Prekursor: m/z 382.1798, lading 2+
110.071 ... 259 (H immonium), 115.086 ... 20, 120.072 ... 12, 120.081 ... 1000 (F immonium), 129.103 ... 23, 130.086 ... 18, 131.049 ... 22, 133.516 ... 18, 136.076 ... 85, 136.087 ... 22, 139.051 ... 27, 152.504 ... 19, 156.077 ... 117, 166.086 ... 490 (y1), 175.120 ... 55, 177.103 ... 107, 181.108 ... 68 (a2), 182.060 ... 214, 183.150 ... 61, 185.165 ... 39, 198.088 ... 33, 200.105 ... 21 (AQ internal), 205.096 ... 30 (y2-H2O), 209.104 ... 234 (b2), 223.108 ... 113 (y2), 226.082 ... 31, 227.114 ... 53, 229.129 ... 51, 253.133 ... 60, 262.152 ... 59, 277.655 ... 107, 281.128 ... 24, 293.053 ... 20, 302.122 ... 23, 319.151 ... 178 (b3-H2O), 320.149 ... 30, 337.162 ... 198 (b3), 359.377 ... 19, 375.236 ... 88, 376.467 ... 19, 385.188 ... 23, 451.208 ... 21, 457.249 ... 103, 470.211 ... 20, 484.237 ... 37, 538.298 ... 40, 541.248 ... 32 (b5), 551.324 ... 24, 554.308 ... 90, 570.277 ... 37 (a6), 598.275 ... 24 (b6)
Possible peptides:
1. HAQFGGF, 0.90
Modified residues: none; Monoisotopic mass: 762.3449 Da; Mass error: +0.2 ppm; Explained intensity: 59%; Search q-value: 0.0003; From protein: Inositol oxygenase (MIOX, Q9UGB7); Protein positions: 60-66; Taxon: Homo sapiens; Measured neutral mass: 762.345 Da; Stretches of unproven order: H1-A2, F4-G5

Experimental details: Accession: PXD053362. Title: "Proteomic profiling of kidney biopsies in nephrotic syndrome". Sample organism: Homo sapiens. Conditions of this sample: material: laser-microdissected kidney biopsy tissue (FFPE); clinical group: idiopathic nephrotic syndrome. The digesting enzyme was trypsin. Spectra were acquired by HCD fragmentation; the instrument was Orbitrap Exploris 480.